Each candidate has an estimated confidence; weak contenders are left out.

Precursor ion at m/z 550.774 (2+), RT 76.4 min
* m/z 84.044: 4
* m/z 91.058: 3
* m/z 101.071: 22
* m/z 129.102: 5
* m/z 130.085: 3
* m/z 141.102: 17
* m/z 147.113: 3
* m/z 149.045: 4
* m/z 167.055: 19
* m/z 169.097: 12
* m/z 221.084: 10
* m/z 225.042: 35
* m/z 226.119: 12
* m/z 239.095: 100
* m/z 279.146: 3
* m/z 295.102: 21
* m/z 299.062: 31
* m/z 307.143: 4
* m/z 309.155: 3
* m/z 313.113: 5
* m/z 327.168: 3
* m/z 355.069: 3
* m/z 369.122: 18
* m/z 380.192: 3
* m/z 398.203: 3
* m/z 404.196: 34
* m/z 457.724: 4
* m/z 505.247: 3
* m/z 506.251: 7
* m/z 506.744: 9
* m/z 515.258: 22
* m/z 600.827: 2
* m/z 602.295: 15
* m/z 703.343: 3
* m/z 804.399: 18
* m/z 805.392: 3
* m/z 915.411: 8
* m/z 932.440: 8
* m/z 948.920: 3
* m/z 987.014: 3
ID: APQTTPTPC[Carbamidomethyl]K
Assignment confidence: 0.99
Modified residues: carbamidomethylation on C9 | Calculated monoisotopic mass: 1099.5332 Da | Intensity explained: 44% | Cleavages seen: 9 of 9
Matched peaks:
404.196 y3
101.071 Imm-Q
515.258 y9²⁺
804.399 y7
141.102 a2
602.295 y5
169.097 b2
506.744 y9-NH3²⁺
915.411 y8-NH3
932.440 y8
506.251 y9-H2O²⁺
129.102 y1-H2O
84.044 Imm-Q-NH3
307.143 y2
457.724 y8-H2O²⁺
147.113 y1
703.343 y6
505.247 y4
327.168 internal PQT
380.192 b4-H2O
279.146 b3-H2O
309.155 internal PQT-H2O
398.203 b4
130.085 y1-NH3

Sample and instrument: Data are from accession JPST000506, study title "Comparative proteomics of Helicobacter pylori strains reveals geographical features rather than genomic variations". Sample details: organism: Helicobacter pylori. Digestion was done with trypsin.